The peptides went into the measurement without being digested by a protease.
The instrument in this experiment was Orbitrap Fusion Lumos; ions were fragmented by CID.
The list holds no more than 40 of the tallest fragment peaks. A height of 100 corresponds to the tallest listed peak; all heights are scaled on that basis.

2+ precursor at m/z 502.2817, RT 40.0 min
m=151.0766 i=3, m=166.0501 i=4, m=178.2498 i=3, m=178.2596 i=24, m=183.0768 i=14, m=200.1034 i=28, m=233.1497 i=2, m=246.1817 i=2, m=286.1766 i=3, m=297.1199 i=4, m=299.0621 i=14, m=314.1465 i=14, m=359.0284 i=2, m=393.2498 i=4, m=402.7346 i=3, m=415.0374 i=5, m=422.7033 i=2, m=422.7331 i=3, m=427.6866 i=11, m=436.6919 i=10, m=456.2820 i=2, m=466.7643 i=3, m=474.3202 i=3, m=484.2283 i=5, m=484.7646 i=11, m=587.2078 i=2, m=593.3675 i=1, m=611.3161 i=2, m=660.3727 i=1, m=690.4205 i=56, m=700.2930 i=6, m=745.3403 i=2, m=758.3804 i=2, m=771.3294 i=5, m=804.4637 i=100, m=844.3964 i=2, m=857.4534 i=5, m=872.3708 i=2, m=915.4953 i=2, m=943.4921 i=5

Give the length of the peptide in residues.
Peptide length = 9 residues.

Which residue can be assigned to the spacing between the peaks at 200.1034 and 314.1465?
The gap is 114.0431, which matches asparagine (N), residue mass 114.0429.

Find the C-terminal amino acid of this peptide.
K, lysine.

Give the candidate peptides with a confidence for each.
AQNPSLFVK
Est. probability: 99%

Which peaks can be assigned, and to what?
y7 804.4637, y6 690.4205, b2 200.1034, b2-NH3 183.0768, b3 314.1465, b8 857.4534, b3-NH3 297.1199, y3 393.2498, y8++ 466.7643, y7++ 402.7346, b7 758.3804, y8-NH3 915.4953, y2 246.1817, b6 611.3161, y5 593.3675

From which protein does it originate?
V-type proton ATPase 21 kDa proteolipid subunit c'' (ATP6V0B, Q99437), residues 167 to 175.

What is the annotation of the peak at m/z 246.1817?
The ion y2 gives the peak at m/z 246.1817; it corresponds to the last 2 residues (VK), charge 1+.

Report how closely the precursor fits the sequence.
Computed m/z 502.2822, giving -1.0 ppm error.

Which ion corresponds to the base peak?
It is y7 at m/z 804.4637: the last 7 residues (NPSLFVK), charge 1+.